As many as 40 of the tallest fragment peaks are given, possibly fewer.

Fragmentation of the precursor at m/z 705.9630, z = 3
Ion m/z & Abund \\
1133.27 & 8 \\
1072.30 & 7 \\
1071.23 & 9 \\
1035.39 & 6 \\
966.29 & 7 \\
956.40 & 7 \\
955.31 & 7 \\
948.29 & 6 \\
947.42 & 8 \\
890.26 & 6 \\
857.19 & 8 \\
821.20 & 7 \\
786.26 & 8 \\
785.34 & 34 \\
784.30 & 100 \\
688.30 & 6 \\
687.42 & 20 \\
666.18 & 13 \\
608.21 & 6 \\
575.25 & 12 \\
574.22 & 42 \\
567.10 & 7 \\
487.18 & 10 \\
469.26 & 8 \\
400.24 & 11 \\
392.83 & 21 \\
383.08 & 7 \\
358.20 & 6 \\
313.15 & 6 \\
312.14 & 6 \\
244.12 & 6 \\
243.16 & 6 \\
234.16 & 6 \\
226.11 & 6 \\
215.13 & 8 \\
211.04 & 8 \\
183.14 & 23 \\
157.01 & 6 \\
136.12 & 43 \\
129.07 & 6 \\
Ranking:
  SRS[+79.9663]S[+79.9663]SVGSSSSYPISSAGPR, 0.25
  SRS[+79.9663]SS[+79.9663]VGSSSSYPISSAGPR, 0.20
  SRSS[+79.9663]S[+79.9663]VGSSSSYPISSAGPR, 0.10
  S[+79.9663]RSS[+79.9663]SVGSSSSYPISSAGPR, 0.05
  anything else, 0.40
Positional isomers that this scan does not fully resolve.
Peaks accounted for (first sequence): 136.12 [imm. Y], 226.11 [b2-H2O], 244.12 [b2], 312.14 [y3-NH3], 313.15 [b3-H3PO4], 392.83 [y8^2], 400.24 [y4], 469.26 [y5-H2O], 487.18 [y5], 567.10 [b5-H3PO4], 574.22 [y6], 575.25 [y6 M+1], 666.18 [b6-H3PO4 or b13-H3PO4^2], 687.42 [y7], 688.30 [y7 M+1], 784.30 [y8], 785.34 [y8 M+1], 821.20 [b7], 890.26 [b8-H2O], 947.42 [y9]

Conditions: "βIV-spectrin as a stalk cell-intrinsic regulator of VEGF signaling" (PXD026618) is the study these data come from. The sample was sourced from Mus musculus. Data acquired on Orbitrap Fusion Lumos. Fragment tolerance: 0.5 m/z.